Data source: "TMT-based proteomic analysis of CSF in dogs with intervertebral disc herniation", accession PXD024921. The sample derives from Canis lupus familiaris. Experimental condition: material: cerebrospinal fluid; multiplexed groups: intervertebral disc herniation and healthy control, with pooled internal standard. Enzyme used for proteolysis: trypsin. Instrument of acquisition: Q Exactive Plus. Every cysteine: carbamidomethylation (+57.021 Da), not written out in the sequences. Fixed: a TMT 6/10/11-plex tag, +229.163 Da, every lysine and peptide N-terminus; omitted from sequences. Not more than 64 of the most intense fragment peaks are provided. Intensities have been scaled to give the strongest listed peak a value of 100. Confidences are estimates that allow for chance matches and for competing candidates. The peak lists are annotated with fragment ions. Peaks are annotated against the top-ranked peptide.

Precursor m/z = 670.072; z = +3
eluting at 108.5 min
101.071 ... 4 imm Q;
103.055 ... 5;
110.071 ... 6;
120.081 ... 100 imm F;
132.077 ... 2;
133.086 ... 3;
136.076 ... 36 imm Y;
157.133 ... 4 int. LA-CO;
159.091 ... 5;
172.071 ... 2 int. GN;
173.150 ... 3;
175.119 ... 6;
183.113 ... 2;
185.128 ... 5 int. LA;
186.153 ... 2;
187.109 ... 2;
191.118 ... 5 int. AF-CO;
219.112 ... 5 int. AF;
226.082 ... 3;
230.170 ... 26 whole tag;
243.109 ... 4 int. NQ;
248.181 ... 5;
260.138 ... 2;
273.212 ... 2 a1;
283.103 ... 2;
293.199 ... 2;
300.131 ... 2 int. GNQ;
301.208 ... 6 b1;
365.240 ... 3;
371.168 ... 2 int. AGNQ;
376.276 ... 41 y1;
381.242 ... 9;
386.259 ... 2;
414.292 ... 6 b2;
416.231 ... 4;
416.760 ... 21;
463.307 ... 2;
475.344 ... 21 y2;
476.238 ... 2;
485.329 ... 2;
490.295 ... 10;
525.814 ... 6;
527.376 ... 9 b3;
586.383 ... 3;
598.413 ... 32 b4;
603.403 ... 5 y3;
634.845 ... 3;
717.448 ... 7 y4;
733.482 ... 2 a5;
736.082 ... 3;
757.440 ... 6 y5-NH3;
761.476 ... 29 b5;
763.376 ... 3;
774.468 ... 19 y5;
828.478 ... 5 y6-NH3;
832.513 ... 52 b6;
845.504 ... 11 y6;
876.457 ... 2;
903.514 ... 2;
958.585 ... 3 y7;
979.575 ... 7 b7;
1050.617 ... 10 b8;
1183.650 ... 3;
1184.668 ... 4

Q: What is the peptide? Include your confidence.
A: ALLAYAFALAGNQVK, 0.99

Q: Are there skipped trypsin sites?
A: Zero.

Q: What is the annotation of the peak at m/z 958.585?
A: The m/z 958.585 peak is y7, meaning the last 7 residues (LAGNQVK), charge 1+.

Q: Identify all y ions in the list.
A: y1, y2, y3, y4, y5, y6 and y7.

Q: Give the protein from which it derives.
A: Pregnancy zone protein-like (LOC611458, A0A8P0NTM6), residues 1150 to 1164; number of other genes with the same peptide: 10.